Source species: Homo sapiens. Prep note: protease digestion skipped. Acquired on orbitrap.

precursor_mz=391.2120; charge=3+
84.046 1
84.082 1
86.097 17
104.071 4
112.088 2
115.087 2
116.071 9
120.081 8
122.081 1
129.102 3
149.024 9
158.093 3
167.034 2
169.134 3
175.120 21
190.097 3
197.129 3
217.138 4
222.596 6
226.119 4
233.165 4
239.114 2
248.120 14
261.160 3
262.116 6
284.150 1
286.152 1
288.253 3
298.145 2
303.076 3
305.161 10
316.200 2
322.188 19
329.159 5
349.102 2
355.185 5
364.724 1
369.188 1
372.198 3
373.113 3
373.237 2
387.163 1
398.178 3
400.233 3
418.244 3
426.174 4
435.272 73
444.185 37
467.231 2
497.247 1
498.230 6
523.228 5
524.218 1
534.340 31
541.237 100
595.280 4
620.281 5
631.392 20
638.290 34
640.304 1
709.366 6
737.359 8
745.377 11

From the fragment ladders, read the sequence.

Precursor: m/z 391.2120; charge: 3+; neutral mass: 1170.614 Da.

y-ion series, C-terminus onward, starting at 19.018 (water plus a proton):
y1 175.120: +156.102 = R
y2 322.188: +147.068 = F
y3 435.272: +113.084 = L/I
y4 534.340: +99.068 = V
y5 631.392: +97.052 = P
Delta mass, final y ion to intact peptide (MH+): 540.23 = residues not identified by this step

The b series is read from the N-terminus and starts from a proton (1.007):
b(n) 329.159: +328.152 = residues not identified by this step
b(n) 444.185: +115.026 = D
b(n) 541.237: +97.052 = P
b(n) 638.290: +97.053 = P
b(n) 737.359: +99.069 = V
From the final b ion to the whole peptide (MH+ minus water): 416.25 = residues not identified by this step

Result: [328.152]DPPVLFR, incomplete where a mass is shown. Any L could be I.

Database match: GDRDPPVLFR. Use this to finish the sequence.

Gap 328.152 -> GDR (328.150)
The whole peptide comes to 1170.615 Da, against 1170.614 measured.

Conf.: 99%
Explained peaks:
b5: 541.237
y3: 435.272
b4: 444.185
b6: 638.290
y4: 534.340
y1: 175.120
y5: 631.392
y2: 322.188
imm(L/I): 86.097
y2-NH3: 305.161
b7: 737.359
imm(F): 120.081
a7: 709.366
b5-H2O++: 262.116
b4++: 222.596
b5-H2O: 523.228
b6-H2O: 620.281
b3: 329.159
internal LF-CO: 233.165
b4-H2O: 426.174
internal PV-CO: 169.134
y3-NH3: 418.244
y1-NH3: 158.093
internal PV: 197.129
internal LF: 261.160
imm(R-NH3): 112.088
y5++: 316.200
y6++: 364.724
internal RDP: 369.188
internal DRD: 387.163